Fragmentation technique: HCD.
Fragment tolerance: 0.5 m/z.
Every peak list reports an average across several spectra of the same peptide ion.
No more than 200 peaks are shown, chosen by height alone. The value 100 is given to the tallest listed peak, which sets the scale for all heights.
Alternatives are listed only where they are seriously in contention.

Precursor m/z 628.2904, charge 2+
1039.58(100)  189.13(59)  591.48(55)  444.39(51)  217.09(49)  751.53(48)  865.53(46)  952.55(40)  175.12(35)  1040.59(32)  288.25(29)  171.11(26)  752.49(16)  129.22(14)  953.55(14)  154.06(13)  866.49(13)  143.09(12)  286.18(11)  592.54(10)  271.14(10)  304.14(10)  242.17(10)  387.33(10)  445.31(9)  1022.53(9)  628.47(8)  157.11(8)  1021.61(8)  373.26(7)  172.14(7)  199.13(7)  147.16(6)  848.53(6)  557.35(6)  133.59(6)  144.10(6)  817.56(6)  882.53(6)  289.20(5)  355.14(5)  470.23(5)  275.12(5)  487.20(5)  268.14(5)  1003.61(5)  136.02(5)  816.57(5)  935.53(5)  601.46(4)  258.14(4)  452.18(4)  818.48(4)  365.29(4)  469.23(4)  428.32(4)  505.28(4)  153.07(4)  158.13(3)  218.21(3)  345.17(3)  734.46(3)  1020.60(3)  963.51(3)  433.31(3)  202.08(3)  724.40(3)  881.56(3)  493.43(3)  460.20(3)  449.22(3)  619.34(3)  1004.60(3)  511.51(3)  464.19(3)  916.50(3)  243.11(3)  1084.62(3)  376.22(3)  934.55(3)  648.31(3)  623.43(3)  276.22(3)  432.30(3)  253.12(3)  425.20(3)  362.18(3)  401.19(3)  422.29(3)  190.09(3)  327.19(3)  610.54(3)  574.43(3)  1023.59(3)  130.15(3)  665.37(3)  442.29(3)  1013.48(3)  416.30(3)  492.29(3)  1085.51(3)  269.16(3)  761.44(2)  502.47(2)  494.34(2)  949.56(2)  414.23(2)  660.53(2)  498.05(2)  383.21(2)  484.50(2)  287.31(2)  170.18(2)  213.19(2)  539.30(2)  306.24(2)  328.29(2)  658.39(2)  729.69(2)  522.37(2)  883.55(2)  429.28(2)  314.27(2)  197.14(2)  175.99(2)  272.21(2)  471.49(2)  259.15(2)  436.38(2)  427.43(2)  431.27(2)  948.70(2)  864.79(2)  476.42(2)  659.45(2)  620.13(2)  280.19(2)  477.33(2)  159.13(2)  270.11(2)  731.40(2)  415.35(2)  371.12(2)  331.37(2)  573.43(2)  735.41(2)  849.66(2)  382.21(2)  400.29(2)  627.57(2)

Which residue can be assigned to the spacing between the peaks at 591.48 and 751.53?
The peaks are 160.05 apart, matching cysteine (C) with carbamidomethylation with residue mass 160.03.

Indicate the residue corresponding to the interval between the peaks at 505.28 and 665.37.
The interval measures 160.09 and matches cysteine (C) with carbamidomethylation, residue mass 160.03.

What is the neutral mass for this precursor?
1254.566 Da, obtained as 2 × (m/z − 1.00728).

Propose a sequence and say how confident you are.
SESSNC(cam)FGVIR
Estimated probability: 0.99

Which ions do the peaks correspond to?
y1 = 175.12, a2 = 189.13, b2-H2O = 199.13, b2 = 217.09, b3-H2O = 286.18, y2 = 288.25, b3 = 304.14, b4-H2O = 373.26, y3 = 387.33, y4 = 444.39, y4 isotope = 445.31, b5 = 505.28, y5-NH3 = 574.43, y5 = 591.48, y5 isotope = 592.54, b6-NH3 = 648.31, b6 = 665.37, y6-NH3 = 734.46, y6 = 751.53, y6 isotope = 752.49, y7-NH3 = 848.53, y7-NH3 isotope = 849.66, y7 = 865.53, y7 isotope = 866.49, y8-H2O = 934.55, y8-NH3 = 935.53, y8 = 952.55, y8 isotope = 953.55, y9-NH3 = 1022.53, y9-NH3 isotope = 1023.59, y9 = 1039.58, y9 isotope = 1040.59

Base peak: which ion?
The ion observed at m/z 1039.58 is y9. It represents the last 9 residues (SSNCFGVIR), charge 1+.

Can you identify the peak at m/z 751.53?
At m/z 751.53 the ion is y6, which denotes the last 6 residues (CFGVIR), charge 1+.

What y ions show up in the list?
y1, y2, y3, y4, y5, y6, y7, y8 and y9.

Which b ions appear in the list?
b2, b3, b5 and b6.